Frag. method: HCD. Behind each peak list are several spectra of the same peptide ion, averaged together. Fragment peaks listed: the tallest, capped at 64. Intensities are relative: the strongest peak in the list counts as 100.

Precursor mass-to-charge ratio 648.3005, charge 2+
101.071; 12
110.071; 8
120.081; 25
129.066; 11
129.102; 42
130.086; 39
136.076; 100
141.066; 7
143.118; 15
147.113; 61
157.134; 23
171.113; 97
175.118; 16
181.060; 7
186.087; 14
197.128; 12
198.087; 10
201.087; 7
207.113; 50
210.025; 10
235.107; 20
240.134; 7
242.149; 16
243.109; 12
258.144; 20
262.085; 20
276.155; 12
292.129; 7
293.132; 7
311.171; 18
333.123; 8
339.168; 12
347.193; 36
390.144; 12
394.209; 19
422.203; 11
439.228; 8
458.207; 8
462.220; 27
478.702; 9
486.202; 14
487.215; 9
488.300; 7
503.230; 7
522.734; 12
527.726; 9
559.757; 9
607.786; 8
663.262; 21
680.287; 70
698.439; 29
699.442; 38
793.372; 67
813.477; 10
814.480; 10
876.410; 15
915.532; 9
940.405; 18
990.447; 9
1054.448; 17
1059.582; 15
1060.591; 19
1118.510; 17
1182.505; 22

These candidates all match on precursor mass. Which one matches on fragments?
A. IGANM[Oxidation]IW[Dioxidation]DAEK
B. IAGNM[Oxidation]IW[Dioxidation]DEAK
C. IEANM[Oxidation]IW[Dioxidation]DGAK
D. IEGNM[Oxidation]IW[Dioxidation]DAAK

It's A: IGANM[Oxidation]IW[Dioxidation]DAEK.

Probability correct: 99%
Peaks accounted for: b(2) at 171.113, y(5) at 680.287, y(6) at 793.372, y(1) at 147.113, y(1)-18 at 129.102, y(1)-17 at 130.086, y(3) at 347.193, y(4) at 462.220, y(10) at 1182.505, y(5)-17 at 663.262, y(2)-18 at 258.144, internal-NM[Oxidation] at 262.085, y(7) at 940.405, y(8) at 1054.448, y(10)-64 at 1118.510, b(3) at 242.149, a(2) at 143.118, y(7)-64 at 876.410, internal-AN at 186.087, b(5)-17 at 486.202, internal-GA-28 at 101.071, y(2) at 276.155, internal-GANM[Oxidation] at 390.144, internal-GAN at 243.109, b(4)-17 at 339.168, internal-GA at 129.066, y(8)^2+ at 527.726, y(8)-64 at 990.447, b(5)-64 at 439.228, internal-ANM[Oxidation] at 333.123, internal-AE at 201.087, b(5) at 503.230